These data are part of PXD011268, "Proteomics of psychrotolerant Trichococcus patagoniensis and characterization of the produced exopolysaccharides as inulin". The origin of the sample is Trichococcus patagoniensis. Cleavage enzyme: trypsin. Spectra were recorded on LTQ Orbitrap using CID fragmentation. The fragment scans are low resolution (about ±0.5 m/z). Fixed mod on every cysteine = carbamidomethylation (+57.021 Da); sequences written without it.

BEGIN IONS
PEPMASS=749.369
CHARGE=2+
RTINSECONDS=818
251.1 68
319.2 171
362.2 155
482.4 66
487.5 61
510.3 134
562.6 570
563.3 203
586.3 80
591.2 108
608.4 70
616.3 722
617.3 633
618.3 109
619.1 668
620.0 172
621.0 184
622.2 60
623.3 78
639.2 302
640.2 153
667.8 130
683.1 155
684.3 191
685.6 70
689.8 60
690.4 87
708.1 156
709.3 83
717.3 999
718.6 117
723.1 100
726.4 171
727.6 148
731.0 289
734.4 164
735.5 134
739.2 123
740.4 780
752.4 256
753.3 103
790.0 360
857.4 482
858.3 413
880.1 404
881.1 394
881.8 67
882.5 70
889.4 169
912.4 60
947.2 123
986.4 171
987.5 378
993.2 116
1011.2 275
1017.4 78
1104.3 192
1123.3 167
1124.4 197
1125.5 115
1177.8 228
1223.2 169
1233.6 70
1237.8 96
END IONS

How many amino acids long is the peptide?
The peptide is 14 residues long.

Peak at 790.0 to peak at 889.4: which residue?
Observed 99.4, residue mass 99.1, matched to valine (V).

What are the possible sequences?
YTESGAVGM[Oxidation]VPDKK
Confidence: 99%
Other possibilities: none found

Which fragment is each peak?
- precursor-H2O^2, 740.4
- y7, 790.0
- b10, 1011.2
- y11, 1104.3
- y8, 889.4
- b12, 1223.2
- b7, 708.1
- y13^2, 667.8
- b10-H2O, 993.2
- b6-H2O, 591.2
- b7 13C, 709.3
- y5, 586.3
- y10, 1017.4
- y12, 1233.6
- b9, 912.4

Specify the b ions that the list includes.
b7, b9, b10 and b12.